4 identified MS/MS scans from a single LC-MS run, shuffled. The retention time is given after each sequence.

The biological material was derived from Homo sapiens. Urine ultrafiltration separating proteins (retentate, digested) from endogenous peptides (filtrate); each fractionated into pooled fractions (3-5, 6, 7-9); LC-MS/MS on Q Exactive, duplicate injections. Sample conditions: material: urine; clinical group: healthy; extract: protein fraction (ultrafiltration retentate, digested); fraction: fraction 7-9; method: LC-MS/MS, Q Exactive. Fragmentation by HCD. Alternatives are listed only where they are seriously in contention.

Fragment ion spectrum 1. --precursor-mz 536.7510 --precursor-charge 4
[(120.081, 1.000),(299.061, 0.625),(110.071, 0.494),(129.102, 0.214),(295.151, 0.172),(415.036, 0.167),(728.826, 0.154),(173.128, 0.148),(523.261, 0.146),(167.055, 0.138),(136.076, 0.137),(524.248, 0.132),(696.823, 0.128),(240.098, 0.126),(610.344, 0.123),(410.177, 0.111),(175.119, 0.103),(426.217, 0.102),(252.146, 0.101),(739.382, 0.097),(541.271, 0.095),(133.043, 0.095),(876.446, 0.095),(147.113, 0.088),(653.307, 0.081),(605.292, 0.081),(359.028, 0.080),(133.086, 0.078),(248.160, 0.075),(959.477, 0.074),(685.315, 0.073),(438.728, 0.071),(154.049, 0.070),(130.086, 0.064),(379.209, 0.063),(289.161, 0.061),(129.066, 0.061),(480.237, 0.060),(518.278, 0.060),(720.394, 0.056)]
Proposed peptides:
- QQGNIFSC[Carbamidomethyl]SVM[Oxidation]HEALHNR, 99%
What each peak is: 175.12 [y1]; 289.16 [y2]; 426.22 [y3]; 610.34 [y5]; 739.38 [y6]; 876.45 [y7]; 438.73 [y7(2+)]; 605.29 [y10(2+)]; 685.32 [y11(2+)]; 728.83 [y12(2+)]; 541.27 [b5]; 959.48 [y8-CH4SO]; 653.31 [y11-CH4SO(2+)]; 696.82 [y12-CH4SO(2+)]; 240.10 [b2-NH3]; 410.18 [b4-H2O]; 523.26 [b5-H2O]; 524.25 [b5-NH3]; 110.07 [H immonium]; 120.08 [F immonium]; 133.04 [C(cam) immonium]
RT (min): 25.9

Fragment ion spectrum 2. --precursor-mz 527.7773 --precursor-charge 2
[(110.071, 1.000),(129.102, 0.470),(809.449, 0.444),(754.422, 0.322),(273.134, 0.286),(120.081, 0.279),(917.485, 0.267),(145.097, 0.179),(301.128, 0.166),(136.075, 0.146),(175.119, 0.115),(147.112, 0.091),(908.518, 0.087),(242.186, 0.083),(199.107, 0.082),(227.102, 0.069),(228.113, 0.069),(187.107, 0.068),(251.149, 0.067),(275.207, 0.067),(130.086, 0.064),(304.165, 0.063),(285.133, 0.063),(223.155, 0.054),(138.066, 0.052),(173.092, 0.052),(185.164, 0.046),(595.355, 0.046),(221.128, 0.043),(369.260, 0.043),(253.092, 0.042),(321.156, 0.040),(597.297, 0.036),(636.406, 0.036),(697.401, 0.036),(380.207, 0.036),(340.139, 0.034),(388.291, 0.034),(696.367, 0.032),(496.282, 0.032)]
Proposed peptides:
- HYGFVLYR, 98%
What each peak is: 175.12 [y1]; 697.40 [y5]; 754.42 [y6]; 917.49 [y7]; 301.13 [b2]; 321.16 [y2-NH3]; 340.14 [b3-H2O]; 273.13 [a2]; 304.17 [internal GFV]; 110.07 [H immonium]; 120.08 [F immonium]; 136.08 [Y immonium]
RT (min): 30.0

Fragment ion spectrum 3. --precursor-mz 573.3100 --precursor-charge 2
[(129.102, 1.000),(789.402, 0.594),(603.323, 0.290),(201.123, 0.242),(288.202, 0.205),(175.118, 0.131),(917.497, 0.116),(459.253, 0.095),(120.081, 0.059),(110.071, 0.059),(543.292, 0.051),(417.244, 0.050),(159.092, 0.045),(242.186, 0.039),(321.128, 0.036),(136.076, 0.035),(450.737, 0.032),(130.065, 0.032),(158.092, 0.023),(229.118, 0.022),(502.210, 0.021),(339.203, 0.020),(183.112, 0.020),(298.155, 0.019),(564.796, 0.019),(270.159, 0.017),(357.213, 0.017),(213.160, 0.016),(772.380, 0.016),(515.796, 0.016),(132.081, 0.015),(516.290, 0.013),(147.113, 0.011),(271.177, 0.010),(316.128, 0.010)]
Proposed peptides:
- DLKWWELR, 99%
What each peak is: 175.12 [y1]; 288.20 [y2]; 417.24 [y3]; 603.32 [y4]; 789.40 [y5]; 917.50 [y6]; 459.25 [y6(2+)]; 515.80 [y7(2+)]; 229.12 [b2]; 357.21 [b3]; 543.29 [b4]; 158.09 [y1-NH3]; 271.18 [y2-NH3]; 772.38 [y5-NH3]; 450.74 [y6-NH3(2+)]; 339.20 [b3-H2O]; 201.12 [a2]; 564.80 [parent-NH3(2+)]; 242.19 [internal LK]; 316.13 [internal WE]; 502.21 [internal WWE]; 159.09 [W immonium]
RT (min): 38.9

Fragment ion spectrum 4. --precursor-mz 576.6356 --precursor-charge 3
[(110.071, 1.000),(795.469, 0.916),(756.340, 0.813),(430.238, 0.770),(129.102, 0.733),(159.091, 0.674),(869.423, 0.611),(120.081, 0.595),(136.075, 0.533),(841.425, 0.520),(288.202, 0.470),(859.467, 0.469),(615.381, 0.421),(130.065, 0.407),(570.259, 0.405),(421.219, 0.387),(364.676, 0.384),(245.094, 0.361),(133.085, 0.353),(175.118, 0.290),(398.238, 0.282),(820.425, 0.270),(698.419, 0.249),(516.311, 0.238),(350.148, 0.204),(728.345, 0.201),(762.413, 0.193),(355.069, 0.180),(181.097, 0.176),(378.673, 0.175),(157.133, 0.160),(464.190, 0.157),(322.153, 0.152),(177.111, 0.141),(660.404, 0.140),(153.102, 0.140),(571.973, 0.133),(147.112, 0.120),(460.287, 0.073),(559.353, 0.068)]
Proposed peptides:
- SPNRDWIPM[Oxidation]VVELR, 99%
What each peak is: 175.12 [y1]; 288.20 [y2]; 516.31 [y4]; 615.38 [y5]; 762.41 [y6]; 859.47 [y7]; 430.24 [y7(2+)]; 570.26 [b5]; 756.34 [b6]; 378.67 [b6(2+)]; 869.42 [b7]; 698.42 [y6-CH4SO]; 795.47 [y7-CH4SO]; 398.24 [y7-CH4SO(2+)]; 728.35 [a6]; 841.43 [a7]; 159.09 [W immonium]
RT (min): 37.6